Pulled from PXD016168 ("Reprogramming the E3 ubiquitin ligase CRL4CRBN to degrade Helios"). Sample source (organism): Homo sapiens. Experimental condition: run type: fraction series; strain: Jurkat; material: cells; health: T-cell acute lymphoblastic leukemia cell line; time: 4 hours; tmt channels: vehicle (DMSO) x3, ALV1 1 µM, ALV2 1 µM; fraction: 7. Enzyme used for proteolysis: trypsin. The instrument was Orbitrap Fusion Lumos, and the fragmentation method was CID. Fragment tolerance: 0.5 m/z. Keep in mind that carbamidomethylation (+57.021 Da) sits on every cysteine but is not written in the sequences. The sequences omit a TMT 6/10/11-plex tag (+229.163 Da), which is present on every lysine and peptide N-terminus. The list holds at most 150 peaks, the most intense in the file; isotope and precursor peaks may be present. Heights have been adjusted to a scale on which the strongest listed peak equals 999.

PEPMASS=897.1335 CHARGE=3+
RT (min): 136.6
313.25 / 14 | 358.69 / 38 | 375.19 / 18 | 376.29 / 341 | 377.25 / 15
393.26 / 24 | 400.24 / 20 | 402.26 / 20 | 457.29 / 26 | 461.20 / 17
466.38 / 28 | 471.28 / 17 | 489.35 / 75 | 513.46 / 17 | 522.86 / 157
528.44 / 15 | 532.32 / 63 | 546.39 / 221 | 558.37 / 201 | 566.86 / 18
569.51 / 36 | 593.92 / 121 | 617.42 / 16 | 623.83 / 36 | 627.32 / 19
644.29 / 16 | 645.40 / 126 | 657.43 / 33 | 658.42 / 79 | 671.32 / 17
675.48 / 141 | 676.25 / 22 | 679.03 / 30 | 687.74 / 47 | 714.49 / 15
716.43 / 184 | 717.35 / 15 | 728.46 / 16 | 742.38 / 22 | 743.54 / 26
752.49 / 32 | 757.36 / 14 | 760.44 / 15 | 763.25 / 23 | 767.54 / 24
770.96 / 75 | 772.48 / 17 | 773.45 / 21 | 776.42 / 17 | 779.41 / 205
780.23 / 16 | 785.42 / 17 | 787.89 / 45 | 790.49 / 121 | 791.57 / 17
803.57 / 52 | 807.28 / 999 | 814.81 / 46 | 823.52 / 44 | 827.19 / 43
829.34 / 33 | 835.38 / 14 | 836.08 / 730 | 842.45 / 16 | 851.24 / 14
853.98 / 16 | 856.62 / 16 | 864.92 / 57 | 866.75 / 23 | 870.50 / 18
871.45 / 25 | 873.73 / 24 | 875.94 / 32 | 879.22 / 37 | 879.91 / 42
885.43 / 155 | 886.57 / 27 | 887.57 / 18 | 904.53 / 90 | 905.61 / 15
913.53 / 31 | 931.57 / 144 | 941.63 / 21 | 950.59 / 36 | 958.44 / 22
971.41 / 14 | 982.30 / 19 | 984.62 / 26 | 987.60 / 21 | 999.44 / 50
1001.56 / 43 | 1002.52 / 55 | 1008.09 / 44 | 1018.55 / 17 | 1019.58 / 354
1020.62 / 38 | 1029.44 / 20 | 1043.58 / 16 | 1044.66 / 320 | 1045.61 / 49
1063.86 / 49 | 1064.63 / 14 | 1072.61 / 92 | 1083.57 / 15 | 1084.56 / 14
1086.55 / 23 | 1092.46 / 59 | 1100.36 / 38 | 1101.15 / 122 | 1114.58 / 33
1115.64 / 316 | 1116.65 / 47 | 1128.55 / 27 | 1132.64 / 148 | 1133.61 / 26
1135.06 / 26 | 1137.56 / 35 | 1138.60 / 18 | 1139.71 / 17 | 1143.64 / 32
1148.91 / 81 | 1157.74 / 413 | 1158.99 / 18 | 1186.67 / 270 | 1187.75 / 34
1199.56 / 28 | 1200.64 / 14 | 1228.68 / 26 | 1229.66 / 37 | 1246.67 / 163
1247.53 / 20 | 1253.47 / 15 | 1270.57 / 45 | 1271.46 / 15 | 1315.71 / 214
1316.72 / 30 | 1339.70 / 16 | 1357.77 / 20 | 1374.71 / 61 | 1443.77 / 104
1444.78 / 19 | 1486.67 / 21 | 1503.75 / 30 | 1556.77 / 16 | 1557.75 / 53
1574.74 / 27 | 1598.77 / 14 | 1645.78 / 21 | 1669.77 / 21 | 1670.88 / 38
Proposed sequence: CAALASQIAAEQNLDNDEGLK
How sure: confident
Alternative assignments: n/a
Modifications: only the fixed ones | Formula: C107[13C]8H191N29[15N]2O40S | Calculated mass: 2688.3794 Da | Backbone bonds with an ion: 18 of 20 | Source protein: Programmed cell death 6-interacting protein (PDCD6IP, Q8WUM4) | Protein positions: 127-147 | Taxon: Homo sapiens | Precursor neutral mass: 2688.379 Da | Peptide ends: one end was not made by the enzyme | Residues the ladder does not order: C1-A3
Ion assignments:
- b14²⁺, 836.08
- b20²⁺, 1157.74
- y7, 1019.58
- y1, 376.29
- b8, 1044.66
- b9, 1115.64
- b10, 1186.67
- y3, 546.39
- b11, 1315.71
- b5, 716.43
- y9, 1246.67
- b8²⁺, 522.86
- y8, 1132.64
- b7, 931.57
- y4, 675.48
- b4, 645.40
- b19²⁺, 1101.15
- b10²⁺, 593.92
- y5, 790.49
- b12, 1443.77
- b18²⁺, 1072.61
- y6, 904.53
- y2, 489.35
- b3, 532.32
- y10, 1374.71
- y7-NH3, 1002.52
- b6, 803.57
- b8 M+1, 1045.61
- b9 M+1, 1116.65
- y12²⁺, 787.89
- y13²⁺, 823.52
- b17²⁺, 1008.09
- y7-H2O, 1001.56
- b14, 1670.88
- y7 M+1, 1020.62
- y9-NH3, 1229.66
- b16²⁺, 950.59
- b10 M+1, 1187.75
- y4-H2O, 657.43
- y8-H2O, 1114.58
- y11²⁺, 752.49
- b7-H2O, 913.53
- y11, 1503.75
- b11 M+1, 1316.72
- y12, 1574.74
- y9-H2O, 1228.68
- y8 M+1, 1133.61
- y5-NH3, 773.45
- y13, 1645.78
- y16²⁺, 987.60
- y9 M+1, 1247.53
- b12 M+1, 1444.78
- y5 M+1, 791.57
- y1 M+1, 377.25
- y6 M+1, 905.61
- b5 M+1, 717.35